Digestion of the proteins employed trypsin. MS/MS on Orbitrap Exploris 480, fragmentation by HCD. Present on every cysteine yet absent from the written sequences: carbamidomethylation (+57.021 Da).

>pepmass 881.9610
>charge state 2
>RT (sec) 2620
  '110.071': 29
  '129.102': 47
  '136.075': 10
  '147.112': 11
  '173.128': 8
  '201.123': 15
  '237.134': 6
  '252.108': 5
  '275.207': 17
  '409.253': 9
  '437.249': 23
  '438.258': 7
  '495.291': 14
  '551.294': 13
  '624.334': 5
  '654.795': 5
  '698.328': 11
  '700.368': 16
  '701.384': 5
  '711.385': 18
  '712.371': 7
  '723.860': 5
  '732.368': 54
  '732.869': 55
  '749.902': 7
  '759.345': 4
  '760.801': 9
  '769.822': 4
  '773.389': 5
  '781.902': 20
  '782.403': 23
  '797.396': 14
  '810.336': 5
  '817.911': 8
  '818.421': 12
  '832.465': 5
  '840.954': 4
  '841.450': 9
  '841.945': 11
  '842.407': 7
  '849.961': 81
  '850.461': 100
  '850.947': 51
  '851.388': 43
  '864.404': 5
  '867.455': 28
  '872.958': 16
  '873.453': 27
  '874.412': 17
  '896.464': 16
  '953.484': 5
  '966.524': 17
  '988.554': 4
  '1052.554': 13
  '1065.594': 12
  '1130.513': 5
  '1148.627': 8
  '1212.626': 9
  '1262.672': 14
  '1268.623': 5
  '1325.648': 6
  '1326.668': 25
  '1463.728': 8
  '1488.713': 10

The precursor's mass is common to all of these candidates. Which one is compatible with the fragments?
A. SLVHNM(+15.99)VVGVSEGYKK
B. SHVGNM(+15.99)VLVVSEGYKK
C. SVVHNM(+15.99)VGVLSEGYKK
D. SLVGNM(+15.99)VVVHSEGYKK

Answer: A, SLVHNM(+15.99)VVGVSEGYKK. Number of matched b and y ions: 23 for A, 9 for B, 8 for C and 12 for D.

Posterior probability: 0.99
Peak identities:
147.112,y1
275.207,y2
495.291,y4
624.334,y5
867.455,y8
966.524,y9
1065.594,y10
1212.626,y11
1326.668,y12
1463.728,y13
732.368,y13²⁺
781.902,y14²⁺
201.123,b2
437.249,b4
551.294,b5
698.328,b6
797.396,b7
896.464,b8
953.484,b9
1052.554,b10
1268.623,b12
1325.648,b13
1488.713,b14
129.102,y1-H2O
1148.627,y11-CH4SO
1262.672,y12-CH4SO
700.368,y13-CH4SO²⁺
723.860,y13-NH3²⁺
749.902,y14-CH4SO²⁺
773.389,y14-NH3²⁺
832.465,b8-CH4SO
988.554,b10-CH4SO
173.128,a2
409.253,a4
849.961,prec-CH4SO²⁺
872.958,prec-H2O²⁺
873.453,prec-NH3²⁺
237.134,int. VH
252.108,int. HN
110.071,imm H
136.075,imm Y
732.869,y13²⁺ 13C
782.403,y14²⁺ 13C
850.461,prec-CH4SO²⁺ 13C